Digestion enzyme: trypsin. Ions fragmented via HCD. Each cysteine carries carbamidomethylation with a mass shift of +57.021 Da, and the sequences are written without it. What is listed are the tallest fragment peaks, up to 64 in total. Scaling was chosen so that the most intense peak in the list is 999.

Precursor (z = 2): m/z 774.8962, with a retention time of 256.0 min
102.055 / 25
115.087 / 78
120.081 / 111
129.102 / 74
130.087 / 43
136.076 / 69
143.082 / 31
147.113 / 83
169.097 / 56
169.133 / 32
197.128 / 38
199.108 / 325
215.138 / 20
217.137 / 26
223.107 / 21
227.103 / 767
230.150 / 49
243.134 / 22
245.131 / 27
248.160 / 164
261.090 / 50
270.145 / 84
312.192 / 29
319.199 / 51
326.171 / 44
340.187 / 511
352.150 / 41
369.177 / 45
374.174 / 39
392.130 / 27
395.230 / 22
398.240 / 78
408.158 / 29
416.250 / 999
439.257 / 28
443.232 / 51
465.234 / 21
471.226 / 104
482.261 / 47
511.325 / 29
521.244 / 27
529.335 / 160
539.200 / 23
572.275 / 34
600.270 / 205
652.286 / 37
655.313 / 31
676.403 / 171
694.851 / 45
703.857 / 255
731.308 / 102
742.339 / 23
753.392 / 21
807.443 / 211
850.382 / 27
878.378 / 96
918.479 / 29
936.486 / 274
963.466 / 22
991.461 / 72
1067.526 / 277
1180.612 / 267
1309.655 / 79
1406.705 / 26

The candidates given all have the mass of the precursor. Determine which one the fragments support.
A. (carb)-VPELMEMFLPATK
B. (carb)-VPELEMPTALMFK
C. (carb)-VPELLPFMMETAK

A, sequence (carb)-VPELMEMFLPATK. b and y ions that find a matching peak: 17 for A, 11 for B and 10 for C.

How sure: 99%
Peak identities:
  416.25 y4
  227.10 internal PE
  340.19 internal PEL
  199.11 internal PE-CO
  1067.53 y9
  936.49 y8
  1180.61 y10
  703.86 y12++
  807.44 y7
  600.27 internal PELME
  676.40 y6
  248.16 y2
  529.34 y5
  120.08 imm F
  471.23 internal PELM
  731.31 internal PELMEM
  270.15 internal PAT
  147.11 y1
  1309.66 y11
  398.24 y4-H2O
  115.09 a1
  129.10 y1-H2O
  169.10 internal PA
  319.20 y3
  261.09 internal ME
  230.15 y2-H2O
  482.26 b4
  369.18 b3
  694.85 y12-H2O++
  130.09 y1-NH3
  374.17 internal ELM
  143.08 b1
  511.33 y5-H2O
  408.16 internal EMF
  918.48 y8-H2O
  245.13 internal LM
  521.24 internal EMFL
  392.13 internal MEM
  1406.71 y12
  217.14 internal LM-CO
  102.06 imm E
  539.20 internal MEMF
  742.34 b6
  243.13 internal EL
  215.14 internal EL-CO